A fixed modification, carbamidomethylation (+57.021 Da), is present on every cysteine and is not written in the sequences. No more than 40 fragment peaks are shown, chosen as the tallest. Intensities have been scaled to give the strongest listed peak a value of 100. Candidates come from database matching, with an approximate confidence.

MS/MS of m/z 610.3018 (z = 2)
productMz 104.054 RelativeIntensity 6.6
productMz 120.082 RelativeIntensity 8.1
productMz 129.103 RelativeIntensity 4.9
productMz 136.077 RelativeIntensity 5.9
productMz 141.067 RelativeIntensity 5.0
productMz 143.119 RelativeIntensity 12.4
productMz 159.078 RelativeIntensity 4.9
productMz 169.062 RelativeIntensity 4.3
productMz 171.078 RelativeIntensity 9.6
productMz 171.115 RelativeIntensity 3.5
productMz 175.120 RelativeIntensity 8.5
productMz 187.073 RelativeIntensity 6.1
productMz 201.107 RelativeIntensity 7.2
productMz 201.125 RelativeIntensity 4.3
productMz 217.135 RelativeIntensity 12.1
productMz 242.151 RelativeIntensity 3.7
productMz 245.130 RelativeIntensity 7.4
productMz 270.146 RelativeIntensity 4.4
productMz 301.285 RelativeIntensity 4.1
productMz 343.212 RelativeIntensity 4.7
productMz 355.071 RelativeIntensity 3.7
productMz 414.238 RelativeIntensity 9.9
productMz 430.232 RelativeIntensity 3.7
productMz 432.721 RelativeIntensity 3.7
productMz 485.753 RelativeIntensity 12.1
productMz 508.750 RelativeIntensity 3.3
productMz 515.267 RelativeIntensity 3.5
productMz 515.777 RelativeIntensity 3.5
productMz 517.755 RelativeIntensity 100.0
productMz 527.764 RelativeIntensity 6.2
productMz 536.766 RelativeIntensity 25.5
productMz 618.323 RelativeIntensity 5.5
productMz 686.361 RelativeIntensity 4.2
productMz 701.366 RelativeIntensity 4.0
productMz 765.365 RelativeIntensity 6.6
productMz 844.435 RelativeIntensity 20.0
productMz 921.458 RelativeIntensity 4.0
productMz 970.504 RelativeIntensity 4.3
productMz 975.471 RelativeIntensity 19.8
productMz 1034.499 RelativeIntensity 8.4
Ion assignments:
104.054	imm. M
120.082	imm. F
175.120	y1
217.135	a2
245.130	b2
343.212	y3
527.764	y10-H2O²⁺
536.766	y10²⁺
686.361	y6
844.435	y8
975.471	y9
Suggested sequence: FPMGTQTNPAR
Estimated probability: 0.99
Close rivals: n/a
Mods: none
Chemical formula: C52H82N16O16S
Calculated mass: 1218.5815 Da
Mass error: +6.1 ppm
Share of listed intensity explained: 32%
Bonds covered: 6 of 10
Protein: Collagen alpha-1(XI) chain (COL11A1, P12107)
Residues: 1595-1605

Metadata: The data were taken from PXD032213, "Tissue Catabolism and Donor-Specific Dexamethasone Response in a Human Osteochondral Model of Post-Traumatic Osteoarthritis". Organism of origin: Homo sapiens. Sample conditions: material: explant culture medium; clinical group: normal (Collins grade 0-1); treatment: no treatment; time: pooled medium days 3-21; medium: low-glucose phenol red-free DMEM. Proteolysis was carried out with trypsin. MS2 spectra: HCD, acquired on Q Exactive HF-X.